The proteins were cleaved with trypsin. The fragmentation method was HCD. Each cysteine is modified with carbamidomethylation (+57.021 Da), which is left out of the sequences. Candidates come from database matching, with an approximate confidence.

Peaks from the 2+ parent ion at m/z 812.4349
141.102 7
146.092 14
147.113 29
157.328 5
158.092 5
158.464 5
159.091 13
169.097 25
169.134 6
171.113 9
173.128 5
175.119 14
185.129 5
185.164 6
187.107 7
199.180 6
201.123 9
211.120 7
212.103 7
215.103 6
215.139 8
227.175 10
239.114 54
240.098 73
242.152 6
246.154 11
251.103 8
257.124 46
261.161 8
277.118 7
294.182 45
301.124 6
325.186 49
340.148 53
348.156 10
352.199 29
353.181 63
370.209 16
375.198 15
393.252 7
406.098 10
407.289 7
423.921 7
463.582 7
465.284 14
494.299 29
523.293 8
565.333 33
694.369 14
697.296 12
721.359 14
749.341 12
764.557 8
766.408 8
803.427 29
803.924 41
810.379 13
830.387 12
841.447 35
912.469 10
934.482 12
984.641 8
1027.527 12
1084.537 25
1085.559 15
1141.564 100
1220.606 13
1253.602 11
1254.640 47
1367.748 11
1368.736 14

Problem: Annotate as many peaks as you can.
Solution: 147.113 is y(1); 294.182 is y(2); 393.252 is y(3); 494.299 is y(4); 565.333 is y(5); 694.369 is y(6); 841.447 is y(7); 1027.527 is y(8); 1084.537 is y(9); 1141.564 is y(10); 1254.640 is y(11); 1367.748 is y(12); 257.124 is b(2); 370.209 is b(3); 239.114 is b(2)-H2O; 240.098 is b(2)-NH3; 352.199 is b(3)-H2O; 353.181 is b(3)-NH3; 465.284 is b(4)-H2O; 523.293 is b(5)-NH3; 912.469 is b(8)-H2O; 803.427 is precursor-H2O++; 803.924 is precursor-NH3++; 171.113 is LG internal; 173.128 is TV-CO internal; 199.180 is IL-CO internal; 201.123 is TV internal; 227.175 is IL internal; 242.152 is QI internal; 277.118 is FE internal; 348.156 is FEA internal; 159.091 is immonium W

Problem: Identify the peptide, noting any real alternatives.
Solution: QQILGGWFEATVFK
Posterior probability: 90%